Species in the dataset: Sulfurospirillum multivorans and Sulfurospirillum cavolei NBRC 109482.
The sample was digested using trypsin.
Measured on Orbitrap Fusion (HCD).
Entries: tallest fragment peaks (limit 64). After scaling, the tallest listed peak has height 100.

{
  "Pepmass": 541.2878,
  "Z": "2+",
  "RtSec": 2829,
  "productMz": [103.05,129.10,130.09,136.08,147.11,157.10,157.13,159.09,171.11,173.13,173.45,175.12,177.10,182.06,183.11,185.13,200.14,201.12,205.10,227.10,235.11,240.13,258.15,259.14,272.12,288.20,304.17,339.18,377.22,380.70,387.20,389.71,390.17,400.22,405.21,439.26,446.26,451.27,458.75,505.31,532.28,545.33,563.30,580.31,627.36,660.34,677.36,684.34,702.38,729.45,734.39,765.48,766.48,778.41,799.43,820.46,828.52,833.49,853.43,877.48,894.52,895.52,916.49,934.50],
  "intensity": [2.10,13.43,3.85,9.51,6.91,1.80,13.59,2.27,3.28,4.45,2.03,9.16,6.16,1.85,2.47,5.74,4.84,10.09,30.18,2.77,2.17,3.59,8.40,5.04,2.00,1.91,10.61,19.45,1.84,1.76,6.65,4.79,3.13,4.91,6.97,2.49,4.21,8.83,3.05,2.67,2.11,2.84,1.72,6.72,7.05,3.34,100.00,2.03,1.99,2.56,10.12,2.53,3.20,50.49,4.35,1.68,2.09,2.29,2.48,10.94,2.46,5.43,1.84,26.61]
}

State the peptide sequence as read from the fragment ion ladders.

The precursor's neutral mass is 1080.561 Da, given m/z 541.2878 and charge 2+.

y ladder from the C-terminus, baseline water + proton = 19.018:
y1 175.12: +156.10 = R
y2 288.20: +113.08 = L/I
y3 451.27: +163.07 = Y
y4 580.31: +129.04 = E
y5 677.36: +97.05 = P
y6 778.41: +101.05 = T
y7 877.48: +99.07 = V
y8 934.50: +57.02 = G
Taking the last y ion from MH+ leaves 147.07 = F

The b ladder begins at 1.007 (a proton) and is read from the N-terminus:
b2 205.10: +204.09 = a gap consistent with F + G
b3 304.17: +99.07 = V
b4 405.21: +101.04 = T

Sequence matched: FGVTPEYLR (theoretical mass 1080.560 Da). These steps cannot tell L from I.

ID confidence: 99%
Peak annotations: 175.12 [y1] | 288.20 [y2] | 451.27 [y3] | 580.31 [y4] | 677.36 [y5] | 339.18 [y5 2+] | 778.41 [y6] | 389.71 [y6 2+] | 877.48 [y7] | 934.50 [y8] | 205.10 [b2] | 304.17 [b3] | 405.21 [b4] | 660.34 [y5-NH3] | 380.70 [y6-H2O 2+] | 916.49 [y8-H2O] | 458.75 [y8-H2O 2+] | 387.20 [b4-H2O] | 177.10 [a2] | 377.22 [a4] | 532.28 [precursor-H2O 2+] | 129.10 [int GV-CO] | 157.10 [int GV] | 173.13 [int VT-CO] | 183.11 [int VT-H2O] | 201.12 [int VT] | 227.10 [int PE] | 240.13 [int GVT-H2O] | 258.15 [int GVT] | 390.17 [int PEY] | 136.08 [imm. Y]